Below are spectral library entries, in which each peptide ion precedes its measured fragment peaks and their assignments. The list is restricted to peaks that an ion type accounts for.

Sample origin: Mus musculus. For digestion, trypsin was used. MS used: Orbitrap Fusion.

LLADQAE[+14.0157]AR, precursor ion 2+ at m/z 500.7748
157.134 33 = internal LA-CO
175.120 126 = y_1
185.129 33 = internal LA
187.073 40 = internal AD
199.181 554 = a_2
227.176 198 = b_2
246.158 49 = y_2
315.131 39 = internal ADQ
389.213 39 = y_3
460.251 126 = y_4
570.291 31 = y_5-H2O
571.290 104 = y_5-NH3
588.313 313 = y_5
703.337 267 = y_6
757.345 35 = y_7-NH3
774.374 999 = y_7
887.454 101 = y_8
Assignment confidence: fairly high